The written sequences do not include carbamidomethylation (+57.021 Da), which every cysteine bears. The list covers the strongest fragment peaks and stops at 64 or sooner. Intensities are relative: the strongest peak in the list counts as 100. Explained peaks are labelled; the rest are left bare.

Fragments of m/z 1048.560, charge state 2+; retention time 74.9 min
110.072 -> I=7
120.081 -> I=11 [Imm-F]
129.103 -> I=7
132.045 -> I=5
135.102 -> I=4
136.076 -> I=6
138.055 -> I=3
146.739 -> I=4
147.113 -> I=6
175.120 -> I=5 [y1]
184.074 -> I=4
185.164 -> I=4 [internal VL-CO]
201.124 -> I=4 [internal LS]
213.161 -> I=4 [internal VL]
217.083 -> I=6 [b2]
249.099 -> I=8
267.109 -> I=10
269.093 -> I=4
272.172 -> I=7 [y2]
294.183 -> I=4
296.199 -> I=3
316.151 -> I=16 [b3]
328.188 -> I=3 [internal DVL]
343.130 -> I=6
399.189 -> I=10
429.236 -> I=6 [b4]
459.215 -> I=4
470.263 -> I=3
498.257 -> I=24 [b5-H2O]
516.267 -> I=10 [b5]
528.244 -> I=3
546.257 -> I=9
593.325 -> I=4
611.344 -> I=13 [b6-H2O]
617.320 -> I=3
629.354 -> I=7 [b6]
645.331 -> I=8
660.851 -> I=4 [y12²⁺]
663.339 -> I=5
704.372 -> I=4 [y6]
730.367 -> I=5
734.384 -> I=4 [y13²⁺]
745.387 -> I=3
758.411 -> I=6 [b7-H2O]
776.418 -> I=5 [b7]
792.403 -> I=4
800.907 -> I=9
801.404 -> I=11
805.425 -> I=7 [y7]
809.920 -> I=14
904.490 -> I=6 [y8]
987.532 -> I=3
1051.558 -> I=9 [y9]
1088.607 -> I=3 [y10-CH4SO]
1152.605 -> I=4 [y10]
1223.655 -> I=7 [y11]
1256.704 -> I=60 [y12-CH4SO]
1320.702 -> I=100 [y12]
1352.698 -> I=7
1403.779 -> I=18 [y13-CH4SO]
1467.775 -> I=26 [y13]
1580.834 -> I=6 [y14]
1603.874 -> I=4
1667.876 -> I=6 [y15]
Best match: TDVLSLFPATFVTATM[Oxidation]IPR
Conf.: very strong, 99%
Could also be: none close
PTMs: oxidation on M16
Monoisotopic mass: 2095.1024 Da
Bonds covered: 14 of 18
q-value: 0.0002
Taxon: Danio rerio
Measured neutral mass: 2095.105 Da
Order not shown by the fragments: T1-D2, A14-I17

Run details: Derived from Danio rerio. Protein cleavage by trypsin. Fragmentation: HCD; instrument: Q Exactive HF.